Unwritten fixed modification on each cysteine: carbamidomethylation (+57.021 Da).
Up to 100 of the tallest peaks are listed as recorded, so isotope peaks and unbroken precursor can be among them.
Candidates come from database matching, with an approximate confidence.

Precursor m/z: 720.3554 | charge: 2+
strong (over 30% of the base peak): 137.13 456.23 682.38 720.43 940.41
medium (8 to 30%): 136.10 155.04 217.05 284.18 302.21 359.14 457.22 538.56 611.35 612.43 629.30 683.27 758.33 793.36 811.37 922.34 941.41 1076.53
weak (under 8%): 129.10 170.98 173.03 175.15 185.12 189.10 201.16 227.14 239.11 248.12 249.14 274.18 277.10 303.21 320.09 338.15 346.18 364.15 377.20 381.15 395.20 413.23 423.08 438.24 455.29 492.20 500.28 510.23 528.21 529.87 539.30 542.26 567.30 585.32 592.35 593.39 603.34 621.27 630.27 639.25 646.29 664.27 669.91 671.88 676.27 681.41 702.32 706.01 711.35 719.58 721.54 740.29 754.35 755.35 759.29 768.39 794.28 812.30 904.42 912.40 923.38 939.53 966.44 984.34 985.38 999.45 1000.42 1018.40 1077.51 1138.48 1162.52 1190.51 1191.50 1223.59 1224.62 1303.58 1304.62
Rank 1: TDFK[+8.0142]EEPEPGFK[+8.0142]
Confidence: 0.99
Formula: C53[13C]12H94N10[15N]4O22
Mass error: +0.8 ppm
Backbone bonds with an ion: 10 of 11
Taxon: Homo sapiens
Neutral mass: 1438.696 Da
Order not shown by the fragments: T1-D2
Assigned peaks:
- 155.04: y1
- 302.21: y2
- 359.14: y3
- 456.23: y4
- 585.32: y5
- 682.38: y6
- 811.37: y7
- 940.41: y8
- 1076.53: y9
- 538.56: y9++
- 1223.59: y10
- 612.43: y10++
- 217.05: b2
- 364.15: b3
- 500.28: b4
- 629.30: b5
- 758.33: b6
- 984.34: b8
- 1138.48: b10
- 137.13: y1-H2O
- 284.18: y2-H2O
- 438.24: y4-H2O
- 567.30: y5-H2O
- 664.27: y6-H2O
- 793.36: y7-H2O
- 922.34: y8-H2O
- 346.18: b3-H2O
- 611.35: b5-H2O
- 740.29: b6-H2O
- 966.44: b8-H2O
- 189.10: a2
- 457.22: y4 13C
- 630.27: b5 13C
- 683.27: y6 13C
- 759.29: b6 13C
- 812.30: y7 13C
- 941.41: y8 13C
- 985.38: b8 13C
- 1077.51: y9 13C
- 1224.62: y10 13C

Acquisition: Sampled organism(s): Homo sapiens. The measurements were made on Orbitrap Fusion. Expect fragment mass errors of up to 0.5 m/z.